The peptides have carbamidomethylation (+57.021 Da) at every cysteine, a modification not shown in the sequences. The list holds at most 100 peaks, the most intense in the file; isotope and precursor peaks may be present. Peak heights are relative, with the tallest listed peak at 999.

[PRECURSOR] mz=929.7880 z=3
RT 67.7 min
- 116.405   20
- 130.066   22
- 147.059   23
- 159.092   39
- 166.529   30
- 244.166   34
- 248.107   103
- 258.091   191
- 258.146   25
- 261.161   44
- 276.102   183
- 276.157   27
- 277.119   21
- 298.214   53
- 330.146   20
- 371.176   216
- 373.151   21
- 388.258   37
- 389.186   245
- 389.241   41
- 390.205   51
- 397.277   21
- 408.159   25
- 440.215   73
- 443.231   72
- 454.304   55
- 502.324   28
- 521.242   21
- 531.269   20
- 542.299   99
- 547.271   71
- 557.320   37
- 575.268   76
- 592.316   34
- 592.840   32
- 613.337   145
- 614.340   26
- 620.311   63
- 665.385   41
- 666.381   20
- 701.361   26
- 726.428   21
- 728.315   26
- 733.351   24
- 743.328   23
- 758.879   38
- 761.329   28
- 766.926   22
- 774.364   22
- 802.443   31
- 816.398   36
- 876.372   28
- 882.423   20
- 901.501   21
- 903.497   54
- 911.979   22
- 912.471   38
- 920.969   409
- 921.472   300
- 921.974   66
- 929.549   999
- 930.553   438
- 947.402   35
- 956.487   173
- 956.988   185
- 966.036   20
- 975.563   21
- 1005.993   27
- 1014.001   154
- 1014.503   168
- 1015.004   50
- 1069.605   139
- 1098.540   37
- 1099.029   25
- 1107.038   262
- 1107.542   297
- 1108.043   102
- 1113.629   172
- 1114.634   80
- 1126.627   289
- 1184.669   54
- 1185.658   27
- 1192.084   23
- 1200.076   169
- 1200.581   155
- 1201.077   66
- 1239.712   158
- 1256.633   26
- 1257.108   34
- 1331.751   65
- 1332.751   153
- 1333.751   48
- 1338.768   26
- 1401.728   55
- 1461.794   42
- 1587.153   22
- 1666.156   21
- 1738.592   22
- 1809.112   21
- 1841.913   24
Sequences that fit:
#1 [Carbamyl]-MTLWWDAPLNDGCAPITHYIIEK - 99%
Monoisotopic mass: 2786.3196 Da | Matched intensity: 55% | Species: Homo sapiens | Measured neutral mass: 2786.342 Da
Peak annotations:
ion	m/z
y16++	920.969
y16++ M+1	921.472
y19++ M+1	1107.542
y19++	1107.038
b3	389.186
b3-H2O	371.176
b2-H2O	258.091
y17++ M+1	956.988
b2	276.102
y17++	956.487
y9	1113.629
y20++	1200.076
y18++ M+1	1014.503
y20++ M+1	1200.581
y18++	1014.001
a2	248.107
y19++ M+2	1108.043
y9 M+1	1114.634
b4	575.268
internal PLND	440.215
a4	547.271
y16++ M+2	921.974
y20++ M+2	1201.077
y12	1401.728
y7	903.497
y10	1184.669
y18++ M+2	1015.004
y3	389.241
y5	665.385
imm(W)	159.092
y13++	758.879
y9++	557.320
y19-NH3++	1098.540
b7	947.402
y10++	592.840
y6	802.443
y4	502.324
b6	876.372
y2	276.157
y12++	701.361
y21++	1256.633
y2-H2O	258.146
b5-H2O	743.328
a1	147.059
y2-NH3++	130.066
internal WDA	373.151

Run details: Source organism: Homo sapiens. Sample conditions: clinical group: histologically normal; time: adult; material: heart; extract: SDS-PAGE gel protein fractionation; method: gel fractionation, LTQ Orbitrap Velos; fraction: 06. The digest was prepared with trypsin. Fragmentation by HCD.